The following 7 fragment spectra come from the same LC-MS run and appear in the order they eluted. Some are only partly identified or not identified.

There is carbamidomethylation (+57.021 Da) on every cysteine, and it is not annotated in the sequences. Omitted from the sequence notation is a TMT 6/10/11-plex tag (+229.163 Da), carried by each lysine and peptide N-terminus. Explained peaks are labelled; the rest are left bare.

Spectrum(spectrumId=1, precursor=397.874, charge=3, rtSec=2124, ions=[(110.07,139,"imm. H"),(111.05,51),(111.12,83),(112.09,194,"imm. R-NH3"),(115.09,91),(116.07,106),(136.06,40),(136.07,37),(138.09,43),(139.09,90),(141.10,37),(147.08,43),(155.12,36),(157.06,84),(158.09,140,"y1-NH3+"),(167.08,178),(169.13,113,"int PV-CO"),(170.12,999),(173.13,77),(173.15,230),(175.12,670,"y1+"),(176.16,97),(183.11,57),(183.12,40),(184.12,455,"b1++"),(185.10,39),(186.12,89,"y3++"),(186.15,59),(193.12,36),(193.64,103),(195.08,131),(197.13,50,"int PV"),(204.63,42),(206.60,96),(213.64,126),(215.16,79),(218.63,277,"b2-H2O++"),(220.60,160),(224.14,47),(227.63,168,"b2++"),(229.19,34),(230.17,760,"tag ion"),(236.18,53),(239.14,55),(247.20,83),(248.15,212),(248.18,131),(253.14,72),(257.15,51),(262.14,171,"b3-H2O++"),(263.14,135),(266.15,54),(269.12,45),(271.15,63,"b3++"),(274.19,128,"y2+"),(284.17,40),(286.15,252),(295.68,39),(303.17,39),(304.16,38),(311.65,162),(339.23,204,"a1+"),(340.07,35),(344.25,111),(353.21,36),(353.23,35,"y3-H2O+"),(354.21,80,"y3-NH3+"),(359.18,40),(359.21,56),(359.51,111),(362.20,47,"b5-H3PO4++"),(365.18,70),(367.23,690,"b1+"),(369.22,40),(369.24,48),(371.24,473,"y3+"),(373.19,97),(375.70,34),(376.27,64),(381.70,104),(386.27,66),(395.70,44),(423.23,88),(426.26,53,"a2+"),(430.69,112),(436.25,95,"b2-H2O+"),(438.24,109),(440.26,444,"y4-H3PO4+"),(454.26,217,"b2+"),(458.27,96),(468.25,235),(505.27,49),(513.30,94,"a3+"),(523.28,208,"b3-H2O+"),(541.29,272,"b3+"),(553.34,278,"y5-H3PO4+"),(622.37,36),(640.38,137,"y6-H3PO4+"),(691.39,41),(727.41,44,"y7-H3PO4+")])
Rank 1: HSSIS(+79.97)PVR
Certainty: 0.98

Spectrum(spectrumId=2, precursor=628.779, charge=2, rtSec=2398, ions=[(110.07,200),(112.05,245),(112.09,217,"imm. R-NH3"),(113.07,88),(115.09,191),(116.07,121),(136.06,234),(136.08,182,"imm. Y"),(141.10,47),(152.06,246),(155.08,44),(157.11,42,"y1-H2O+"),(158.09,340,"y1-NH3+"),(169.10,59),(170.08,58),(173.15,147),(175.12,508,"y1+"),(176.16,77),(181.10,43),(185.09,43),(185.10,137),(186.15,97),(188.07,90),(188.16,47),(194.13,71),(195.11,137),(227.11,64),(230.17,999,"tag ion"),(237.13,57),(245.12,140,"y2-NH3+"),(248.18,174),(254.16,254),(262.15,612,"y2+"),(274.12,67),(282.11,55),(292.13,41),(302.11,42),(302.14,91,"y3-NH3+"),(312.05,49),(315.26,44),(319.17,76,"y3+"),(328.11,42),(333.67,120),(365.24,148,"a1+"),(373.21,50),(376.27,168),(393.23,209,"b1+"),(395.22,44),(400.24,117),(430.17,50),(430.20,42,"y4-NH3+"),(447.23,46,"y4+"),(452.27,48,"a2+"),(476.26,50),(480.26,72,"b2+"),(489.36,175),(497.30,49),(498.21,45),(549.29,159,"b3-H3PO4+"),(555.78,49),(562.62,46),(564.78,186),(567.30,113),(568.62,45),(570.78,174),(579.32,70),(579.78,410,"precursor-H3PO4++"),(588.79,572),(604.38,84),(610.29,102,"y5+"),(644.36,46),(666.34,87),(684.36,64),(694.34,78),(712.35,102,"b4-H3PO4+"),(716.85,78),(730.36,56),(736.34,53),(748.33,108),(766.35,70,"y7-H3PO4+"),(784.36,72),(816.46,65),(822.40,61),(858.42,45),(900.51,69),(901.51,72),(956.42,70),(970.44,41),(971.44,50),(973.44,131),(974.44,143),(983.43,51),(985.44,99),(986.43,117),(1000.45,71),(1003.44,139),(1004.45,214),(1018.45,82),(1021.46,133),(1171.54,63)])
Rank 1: YSS(+79.97)YQGSR
Certainty: 0.98

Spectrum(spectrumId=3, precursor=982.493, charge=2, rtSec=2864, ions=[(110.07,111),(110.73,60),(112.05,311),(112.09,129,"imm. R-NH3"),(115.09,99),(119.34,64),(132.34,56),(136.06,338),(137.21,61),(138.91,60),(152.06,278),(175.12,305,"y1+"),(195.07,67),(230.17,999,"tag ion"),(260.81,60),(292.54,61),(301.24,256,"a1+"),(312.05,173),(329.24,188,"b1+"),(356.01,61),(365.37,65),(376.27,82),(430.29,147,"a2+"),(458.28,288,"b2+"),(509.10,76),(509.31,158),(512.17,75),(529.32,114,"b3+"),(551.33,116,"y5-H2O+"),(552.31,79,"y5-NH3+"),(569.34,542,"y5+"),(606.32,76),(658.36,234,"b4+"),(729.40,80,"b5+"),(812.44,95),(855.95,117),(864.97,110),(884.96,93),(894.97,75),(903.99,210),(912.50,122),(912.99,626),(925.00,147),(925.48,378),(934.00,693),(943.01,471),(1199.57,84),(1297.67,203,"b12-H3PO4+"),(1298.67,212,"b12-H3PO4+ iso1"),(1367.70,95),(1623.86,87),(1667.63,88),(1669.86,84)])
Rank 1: VEAEAGGSGART(+79.97)PPLSR
Certainty: 0.85
Also possible: other 0.15

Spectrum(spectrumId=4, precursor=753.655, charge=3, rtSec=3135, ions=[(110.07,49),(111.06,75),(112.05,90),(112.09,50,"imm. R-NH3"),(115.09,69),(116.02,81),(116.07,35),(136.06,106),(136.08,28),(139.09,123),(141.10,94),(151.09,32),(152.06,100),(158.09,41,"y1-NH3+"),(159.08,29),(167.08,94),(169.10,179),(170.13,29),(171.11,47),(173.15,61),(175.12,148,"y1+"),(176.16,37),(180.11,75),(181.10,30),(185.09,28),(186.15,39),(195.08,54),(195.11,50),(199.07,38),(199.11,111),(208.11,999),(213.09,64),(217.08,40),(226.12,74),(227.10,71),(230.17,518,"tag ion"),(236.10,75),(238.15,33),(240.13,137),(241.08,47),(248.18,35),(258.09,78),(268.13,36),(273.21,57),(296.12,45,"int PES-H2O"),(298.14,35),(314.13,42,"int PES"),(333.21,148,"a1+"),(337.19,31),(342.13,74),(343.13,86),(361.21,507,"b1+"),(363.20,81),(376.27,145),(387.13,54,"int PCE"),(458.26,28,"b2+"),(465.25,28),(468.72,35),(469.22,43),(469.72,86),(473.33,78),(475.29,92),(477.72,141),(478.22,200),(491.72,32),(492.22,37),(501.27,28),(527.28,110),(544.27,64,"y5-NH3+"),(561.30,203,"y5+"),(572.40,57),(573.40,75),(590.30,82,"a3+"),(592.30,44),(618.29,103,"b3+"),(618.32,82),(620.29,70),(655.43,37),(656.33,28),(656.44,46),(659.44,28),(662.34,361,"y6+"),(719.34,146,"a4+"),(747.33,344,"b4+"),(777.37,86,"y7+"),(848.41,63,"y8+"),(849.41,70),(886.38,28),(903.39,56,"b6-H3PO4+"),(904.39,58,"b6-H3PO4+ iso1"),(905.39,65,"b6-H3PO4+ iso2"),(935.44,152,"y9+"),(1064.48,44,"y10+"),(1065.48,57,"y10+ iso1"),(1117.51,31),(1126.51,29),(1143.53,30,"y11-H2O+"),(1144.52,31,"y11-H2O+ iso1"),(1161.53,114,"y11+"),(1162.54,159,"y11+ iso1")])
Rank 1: MPCESS(+79.97)PPESADTPTSTR
Certainty: 0.75
Also possible: MPCES(+79.97)SPPESADTPTSTR 0.25

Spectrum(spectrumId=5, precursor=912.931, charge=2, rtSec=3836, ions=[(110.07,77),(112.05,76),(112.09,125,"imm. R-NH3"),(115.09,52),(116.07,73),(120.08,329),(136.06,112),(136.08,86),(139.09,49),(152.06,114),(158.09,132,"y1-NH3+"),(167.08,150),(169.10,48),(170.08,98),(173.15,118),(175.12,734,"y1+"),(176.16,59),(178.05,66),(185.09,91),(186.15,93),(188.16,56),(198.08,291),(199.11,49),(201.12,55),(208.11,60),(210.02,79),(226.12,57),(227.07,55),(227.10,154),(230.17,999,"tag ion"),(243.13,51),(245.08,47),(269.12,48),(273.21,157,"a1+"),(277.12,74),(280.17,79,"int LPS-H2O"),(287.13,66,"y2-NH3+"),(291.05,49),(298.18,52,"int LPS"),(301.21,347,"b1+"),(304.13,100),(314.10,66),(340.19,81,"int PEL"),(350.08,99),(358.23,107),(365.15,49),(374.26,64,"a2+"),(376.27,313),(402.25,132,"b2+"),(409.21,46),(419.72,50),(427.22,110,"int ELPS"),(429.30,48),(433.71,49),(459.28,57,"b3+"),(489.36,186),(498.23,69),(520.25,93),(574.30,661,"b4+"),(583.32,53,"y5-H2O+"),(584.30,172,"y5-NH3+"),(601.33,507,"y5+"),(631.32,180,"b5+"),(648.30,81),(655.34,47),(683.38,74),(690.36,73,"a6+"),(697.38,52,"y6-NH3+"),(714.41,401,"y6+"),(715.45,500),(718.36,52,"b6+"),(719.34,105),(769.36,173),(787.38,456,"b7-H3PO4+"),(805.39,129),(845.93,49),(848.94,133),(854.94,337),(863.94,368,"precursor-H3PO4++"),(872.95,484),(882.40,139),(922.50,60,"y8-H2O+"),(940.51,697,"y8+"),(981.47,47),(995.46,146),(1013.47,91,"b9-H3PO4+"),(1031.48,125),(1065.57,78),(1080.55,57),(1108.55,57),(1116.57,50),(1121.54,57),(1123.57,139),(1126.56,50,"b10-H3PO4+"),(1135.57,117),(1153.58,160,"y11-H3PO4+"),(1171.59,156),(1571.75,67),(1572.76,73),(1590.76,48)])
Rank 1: ATGDGSS(+79.97)PELPSLER
Certainty: 0.98

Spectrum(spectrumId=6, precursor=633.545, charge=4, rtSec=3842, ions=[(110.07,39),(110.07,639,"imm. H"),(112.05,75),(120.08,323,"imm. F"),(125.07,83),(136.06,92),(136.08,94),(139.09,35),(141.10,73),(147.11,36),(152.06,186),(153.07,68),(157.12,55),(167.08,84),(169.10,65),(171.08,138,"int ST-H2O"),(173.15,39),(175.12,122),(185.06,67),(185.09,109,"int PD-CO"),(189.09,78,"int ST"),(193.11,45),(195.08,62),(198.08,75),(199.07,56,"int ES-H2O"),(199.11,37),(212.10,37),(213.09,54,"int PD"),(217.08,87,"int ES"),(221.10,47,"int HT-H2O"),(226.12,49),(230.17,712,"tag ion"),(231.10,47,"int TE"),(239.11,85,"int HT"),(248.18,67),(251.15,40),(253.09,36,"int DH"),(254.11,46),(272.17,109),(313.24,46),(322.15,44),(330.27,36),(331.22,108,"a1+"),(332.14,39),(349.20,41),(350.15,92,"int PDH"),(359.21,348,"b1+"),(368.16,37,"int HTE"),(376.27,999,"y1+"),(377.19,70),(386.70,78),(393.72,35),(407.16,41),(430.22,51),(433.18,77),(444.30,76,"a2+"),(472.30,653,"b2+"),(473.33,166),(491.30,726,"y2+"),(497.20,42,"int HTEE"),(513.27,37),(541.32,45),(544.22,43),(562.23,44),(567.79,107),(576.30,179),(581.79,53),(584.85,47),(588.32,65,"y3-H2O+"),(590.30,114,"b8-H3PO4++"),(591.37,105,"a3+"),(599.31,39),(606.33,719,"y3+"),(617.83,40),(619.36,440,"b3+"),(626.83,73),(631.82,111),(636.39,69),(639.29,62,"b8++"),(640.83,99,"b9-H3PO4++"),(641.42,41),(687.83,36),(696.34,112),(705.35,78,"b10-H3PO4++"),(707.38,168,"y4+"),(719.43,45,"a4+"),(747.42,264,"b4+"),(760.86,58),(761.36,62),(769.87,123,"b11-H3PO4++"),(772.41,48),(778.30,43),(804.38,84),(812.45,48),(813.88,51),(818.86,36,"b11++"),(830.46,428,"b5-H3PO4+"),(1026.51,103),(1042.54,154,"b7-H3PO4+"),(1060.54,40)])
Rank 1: ELFQT(+79.97)PDHTEESTTDDK
Certainty: 0.95

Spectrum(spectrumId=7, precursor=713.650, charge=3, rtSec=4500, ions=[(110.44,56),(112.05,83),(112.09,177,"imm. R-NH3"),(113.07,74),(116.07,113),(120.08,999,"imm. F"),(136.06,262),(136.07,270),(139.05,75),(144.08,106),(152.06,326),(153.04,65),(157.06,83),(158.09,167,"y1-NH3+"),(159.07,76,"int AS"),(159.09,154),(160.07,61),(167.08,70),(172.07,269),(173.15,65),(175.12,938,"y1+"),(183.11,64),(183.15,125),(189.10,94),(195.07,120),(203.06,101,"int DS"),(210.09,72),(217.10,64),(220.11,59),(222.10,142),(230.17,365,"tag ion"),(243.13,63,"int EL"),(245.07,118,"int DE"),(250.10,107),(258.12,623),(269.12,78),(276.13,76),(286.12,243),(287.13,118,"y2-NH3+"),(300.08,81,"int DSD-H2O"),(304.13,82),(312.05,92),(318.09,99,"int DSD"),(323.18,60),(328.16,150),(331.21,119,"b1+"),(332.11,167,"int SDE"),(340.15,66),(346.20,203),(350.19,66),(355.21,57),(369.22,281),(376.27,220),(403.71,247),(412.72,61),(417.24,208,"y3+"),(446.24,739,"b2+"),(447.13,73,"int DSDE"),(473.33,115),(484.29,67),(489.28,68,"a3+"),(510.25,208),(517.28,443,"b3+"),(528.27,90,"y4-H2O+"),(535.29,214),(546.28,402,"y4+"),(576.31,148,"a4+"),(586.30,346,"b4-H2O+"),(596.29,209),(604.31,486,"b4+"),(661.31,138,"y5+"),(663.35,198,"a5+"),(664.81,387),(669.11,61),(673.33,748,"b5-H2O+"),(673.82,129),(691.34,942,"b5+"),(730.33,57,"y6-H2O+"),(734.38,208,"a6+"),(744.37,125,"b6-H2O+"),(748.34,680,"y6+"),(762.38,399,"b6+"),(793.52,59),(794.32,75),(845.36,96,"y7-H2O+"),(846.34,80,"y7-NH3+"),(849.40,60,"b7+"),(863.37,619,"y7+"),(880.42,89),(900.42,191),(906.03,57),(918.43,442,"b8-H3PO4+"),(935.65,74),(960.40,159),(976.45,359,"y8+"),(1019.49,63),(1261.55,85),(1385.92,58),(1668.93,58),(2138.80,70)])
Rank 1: TDASSASS(+79.97)FLDSDELER
Certainty: 0.90
Also possible: TDASSAS(+79.97)SFLDSDELER 0.10

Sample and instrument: Derived from Homo sapiens. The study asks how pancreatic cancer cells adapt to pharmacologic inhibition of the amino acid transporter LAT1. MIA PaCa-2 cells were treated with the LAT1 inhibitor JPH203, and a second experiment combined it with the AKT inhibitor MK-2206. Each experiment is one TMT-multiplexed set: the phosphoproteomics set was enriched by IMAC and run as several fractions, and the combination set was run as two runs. Digestion enzyme: trypsin. Instrument used: Q Exactive.